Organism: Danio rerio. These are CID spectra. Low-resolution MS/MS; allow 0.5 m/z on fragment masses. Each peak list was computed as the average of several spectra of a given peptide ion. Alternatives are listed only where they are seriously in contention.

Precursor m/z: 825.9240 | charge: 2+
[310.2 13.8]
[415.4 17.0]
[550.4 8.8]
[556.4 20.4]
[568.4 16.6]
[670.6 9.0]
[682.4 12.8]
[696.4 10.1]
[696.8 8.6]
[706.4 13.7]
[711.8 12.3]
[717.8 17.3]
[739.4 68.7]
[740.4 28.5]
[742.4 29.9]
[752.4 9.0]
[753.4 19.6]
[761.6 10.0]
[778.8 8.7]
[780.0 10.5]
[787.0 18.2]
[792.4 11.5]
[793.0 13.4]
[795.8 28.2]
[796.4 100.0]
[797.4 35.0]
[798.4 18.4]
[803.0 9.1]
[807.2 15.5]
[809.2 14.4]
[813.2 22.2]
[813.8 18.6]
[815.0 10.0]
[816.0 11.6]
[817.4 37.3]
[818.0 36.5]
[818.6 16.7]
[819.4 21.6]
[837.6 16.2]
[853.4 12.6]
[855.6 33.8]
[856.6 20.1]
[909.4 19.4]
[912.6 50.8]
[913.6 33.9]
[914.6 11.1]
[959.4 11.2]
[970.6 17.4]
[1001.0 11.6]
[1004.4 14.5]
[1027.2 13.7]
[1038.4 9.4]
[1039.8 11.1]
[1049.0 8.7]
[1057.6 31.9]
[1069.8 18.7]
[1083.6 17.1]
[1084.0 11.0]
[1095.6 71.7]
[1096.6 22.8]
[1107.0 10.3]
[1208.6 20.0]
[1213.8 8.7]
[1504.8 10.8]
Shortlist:
* MIVVLGEIGGNEEYK: very high, 99%
Modifications: none; Molecular formula: C73H119N17O24S; Theoretical neutral mass: 1649.8335 Da; Intensity explained: 54%; Cleavages seen: 10 of 14; Residues whose order the peaks leave open: M1-V4
What each peak is: y7 796.4, y10 1095.6, y6 739.4, b9 912.6, p-H2O^2+ 817.4, y7 isotope 797.4, b9 isotope 913.6, b8 855.6, b7 742.4, y6 isotope 740.4, y10 isotope 1096.6, b5 556.4, b8 isotope 856.6, y11 1208.6, y8 909.4, b11 1083.6, a4 415.4, y4 568.4, b8-H2O 837.6, y2 310.2, y5 682.4, b14 1504.8, y9 1038.4